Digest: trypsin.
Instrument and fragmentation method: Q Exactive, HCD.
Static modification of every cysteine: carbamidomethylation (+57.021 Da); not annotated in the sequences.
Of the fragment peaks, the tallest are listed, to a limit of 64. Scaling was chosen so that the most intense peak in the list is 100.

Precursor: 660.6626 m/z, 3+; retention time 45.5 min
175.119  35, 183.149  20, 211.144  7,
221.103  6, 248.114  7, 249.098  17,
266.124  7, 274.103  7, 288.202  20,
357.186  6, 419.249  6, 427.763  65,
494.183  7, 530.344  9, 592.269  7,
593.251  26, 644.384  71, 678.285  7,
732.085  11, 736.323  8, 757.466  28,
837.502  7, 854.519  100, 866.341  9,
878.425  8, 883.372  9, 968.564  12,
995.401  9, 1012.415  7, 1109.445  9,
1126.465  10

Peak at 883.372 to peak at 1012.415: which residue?
Observed difference: 129.043. Matching residue: glutamate (E). Residue mass: 129.043.

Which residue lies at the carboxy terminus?
Arginine, symbol R.

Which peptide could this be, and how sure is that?
  QHMNVSGEENPLNK(gg)LR, 0.99

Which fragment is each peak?
175.119	y(1) +R
288.202	y(2) +L
530.344	y(3) +K(gg)
644.384	y(4) +N
757.466	y(5) +L
854.519	y(6) +P
427.763	y(6)++
968.564	y(7) +N
266.124	b(2) +QH
883.372	b(8)
1012.415	b(9) +E
1126.465	b(10) +N
419.249	y(6)-NH3++
248.114	b(2)-H2O
249.098	b(2)-NH3
494.183	b(4)-NH3
592.269	b(5)-H2O
593.251	b(5)-NH3
736.323	b(7)-H2O
866.341	b(8)-NH3
183.149	int(PL-CO)
211.144	int(PL)
274.103	int(SGE)
357.186	int(NK(gg))

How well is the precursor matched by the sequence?
The calculated m/z equals 660.6620; accordingly, the error equals +0.8 ppm.

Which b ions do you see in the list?
b2, b8, b9 and b10.

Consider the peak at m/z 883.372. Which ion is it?
For m/z 883.372, the assignment is b(8): the first 8 residues (QHMNVSGE), charge 1+.